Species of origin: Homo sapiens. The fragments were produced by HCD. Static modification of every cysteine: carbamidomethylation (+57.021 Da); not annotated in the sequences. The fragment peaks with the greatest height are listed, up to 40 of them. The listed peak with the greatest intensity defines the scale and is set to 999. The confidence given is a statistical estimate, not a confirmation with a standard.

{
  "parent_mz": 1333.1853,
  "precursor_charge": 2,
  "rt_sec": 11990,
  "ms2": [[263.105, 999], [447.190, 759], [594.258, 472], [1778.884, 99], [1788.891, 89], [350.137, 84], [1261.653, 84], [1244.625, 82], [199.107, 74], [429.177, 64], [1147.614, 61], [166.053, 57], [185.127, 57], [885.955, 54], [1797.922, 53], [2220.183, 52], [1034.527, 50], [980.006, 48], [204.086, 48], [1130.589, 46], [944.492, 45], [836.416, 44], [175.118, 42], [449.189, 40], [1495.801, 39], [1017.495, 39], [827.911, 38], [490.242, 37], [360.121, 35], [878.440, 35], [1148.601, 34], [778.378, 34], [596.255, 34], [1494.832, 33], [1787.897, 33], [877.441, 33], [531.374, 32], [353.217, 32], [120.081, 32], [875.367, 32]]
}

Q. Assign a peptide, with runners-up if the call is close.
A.
#1 QHAAVLEEGVLNPETTVVAIFPSPM(ox), probability 99%

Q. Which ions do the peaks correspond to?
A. 166.053 [y_1]; 263.105 [y_2]; 350.137 [y_3]; 447.190 [y_4]; 594.258 [y_5]; 778.378 [y_7]; 877.441 [y_8]; 1787.897 [y_17]; 878.440 [b_8]; 1034.527 [b_10]; 1147.614 [b_11]; 1261.653 [b_12]; 1788.891 [b_17]; 944.492 [b_18(2+)]; 980.006 [b_19(2+)]; 199.107 [y_2-64]; 429.177 [y_4-18]; 490.242 [b_5-17]; 1017.495 [b_10-17]; 1130.589 [b_11-17]; 1244.625 [b_12-17]; 836.416 [b_16-18(2+)]; 885.955 [b_17-18(2+)]; 185.127 [internal AI]; 120.081 [imm F]